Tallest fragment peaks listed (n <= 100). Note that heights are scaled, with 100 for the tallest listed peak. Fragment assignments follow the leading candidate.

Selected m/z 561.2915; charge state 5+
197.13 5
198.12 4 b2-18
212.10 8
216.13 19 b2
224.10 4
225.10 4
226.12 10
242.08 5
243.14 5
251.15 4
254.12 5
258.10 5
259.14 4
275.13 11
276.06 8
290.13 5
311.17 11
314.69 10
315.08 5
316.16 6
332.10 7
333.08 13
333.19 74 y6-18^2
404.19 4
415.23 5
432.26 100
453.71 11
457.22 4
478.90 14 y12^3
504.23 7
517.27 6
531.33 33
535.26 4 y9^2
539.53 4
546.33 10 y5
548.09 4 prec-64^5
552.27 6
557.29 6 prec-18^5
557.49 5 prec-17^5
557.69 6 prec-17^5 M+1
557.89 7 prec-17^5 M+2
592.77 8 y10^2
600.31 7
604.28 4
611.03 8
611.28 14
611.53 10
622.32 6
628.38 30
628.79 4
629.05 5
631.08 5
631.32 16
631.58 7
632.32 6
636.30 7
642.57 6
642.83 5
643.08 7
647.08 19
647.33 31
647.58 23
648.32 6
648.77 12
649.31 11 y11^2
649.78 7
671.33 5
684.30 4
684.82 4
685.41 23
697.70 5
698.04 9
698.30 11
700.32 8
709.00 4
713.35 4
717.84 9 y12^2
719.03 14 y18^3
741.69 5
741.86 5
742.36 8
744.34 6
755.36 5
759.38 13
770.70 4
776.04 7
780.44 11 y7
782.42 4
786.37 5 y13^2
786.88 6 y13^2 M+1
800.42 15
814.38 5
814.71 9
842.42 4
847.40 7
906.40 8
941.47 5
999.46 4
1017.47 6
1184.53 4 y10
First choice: SKTSNKPLM(+15.99)IIHHLDEC(+57.02)PHSQALK via the M+2 peak, medium; or SKTSN(+0.98)KPLM(+15.99)IIHHLDEC(+57.02)PHSQALK via the M+1 peak, very low
Either deamidation, or the instrument picked a heavier isotope.
From protein: Anterior gradient protein 2 homolog (AGR2, O95994); Position in protein: 65-88; Organism: Homo sapiens; Precursor neutral mass: 2801.421 Da (M+2 peak)

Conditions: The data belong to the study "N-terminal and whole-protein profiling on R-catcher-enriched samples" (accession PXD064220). Derived from Homo sapiens. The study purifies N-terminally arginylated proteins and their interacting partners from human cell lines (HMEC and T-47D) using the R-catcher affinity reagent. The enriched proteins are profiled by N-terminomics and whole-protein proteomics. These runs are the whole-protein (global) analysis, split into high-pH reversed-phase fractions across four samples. The sample: material: cell line lysate, R-catcher-enriched proteins; treatment: R-catcher pull-down (N-terminal arginylation binder); extract: whole-protein tryptic digest, high-pH RPLC fractionated; fraction: high-pH fraction 11. Protease used: trypsin. Fragmentation was carried out by HCD, with Q Exactive as the instrument.